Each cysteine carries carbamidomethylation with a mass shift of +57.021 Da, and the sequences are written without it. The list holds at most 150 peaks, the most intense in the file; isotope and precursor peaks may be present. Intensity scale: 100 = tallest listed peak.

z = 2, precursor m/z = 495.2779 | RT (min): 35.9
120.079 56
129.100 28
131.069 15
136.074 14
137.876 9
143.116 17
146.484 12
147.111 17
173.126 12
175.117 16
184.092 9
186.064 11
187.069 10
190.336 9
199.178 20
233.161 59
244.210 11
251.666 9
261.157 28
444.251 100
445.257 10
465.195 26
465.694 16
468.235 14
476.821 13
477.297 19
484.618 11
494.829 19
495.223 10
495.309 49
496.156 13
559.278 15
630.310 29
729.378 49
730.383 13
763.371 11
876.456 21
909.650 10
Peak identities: y1 +R = 175.117, y4 +PAT = 444.251, y5 +D = 559.278, y6 +A = 630.310, y7 +V = 729.378, y8 +F = 876.456, b2 +IF = 261.157, a2 = 233.161, internal AD = 187.069, imm F = 120.079, y4 isotope = 445.257, y7 isotope = 730.383
Interpretation: IFVADPATR [90%]
Mass error: +7.1 ppm | Explained intensity: 50% | Bond coverage: 6 of 8 | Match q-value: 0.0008 | Stretches of unproven order: P6-T8

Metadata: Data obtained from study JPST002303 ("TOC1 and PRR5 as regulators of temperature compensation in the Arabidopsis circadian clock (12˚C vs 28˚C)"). The sample analysed here came from Arabidopsis thaliana. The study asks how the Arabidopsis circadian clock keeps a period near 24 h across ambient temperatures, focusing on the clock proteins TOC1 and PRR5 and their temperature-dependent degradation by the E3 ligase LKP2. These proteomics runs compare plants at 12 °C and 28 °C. The proteins underwent trypsin digestion. Spectra were recorded on Orbitrap Exploris 480 using HCD fragmentation.